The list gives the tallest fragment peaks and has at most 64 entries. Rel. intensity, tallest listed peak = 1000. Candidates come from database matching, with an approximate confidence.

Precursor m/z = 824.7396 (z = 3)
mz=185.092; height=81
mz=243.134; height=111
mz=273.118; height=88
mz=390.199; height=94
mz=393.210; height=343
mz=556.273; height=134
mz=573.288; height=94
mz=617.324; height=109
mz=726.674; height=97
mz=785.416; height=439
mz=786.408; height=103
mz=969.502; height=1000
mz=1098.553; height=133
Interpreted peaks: 390.199: y3 | 617.324: y5 | 785.416: y7 | 393.210: y7^2 | 969.502: y9 | 1098.553: y10 | 273.118: b3 | 556.273: b6-18 | 185.092: int. PS | 243.134: int. LE
Call: SANSTLETGATIEVEPSPAQVNEK, 90%
Modifications: none
Molecular formula: C103H170N28O42
Error: -2.3 ppm
Share of listed intensity explained: 90%
Cleavages seen: 6 of 23
Neutral mass: 2471.197 Da
Residues the ladder does not order: S1-N3, S4-V14, P16-S17, P18-A19, Q20-V21, N22-K24

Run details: organism=Xenopus laevis. Protein cleavage by trypsin. Run on Q Exactive Plus.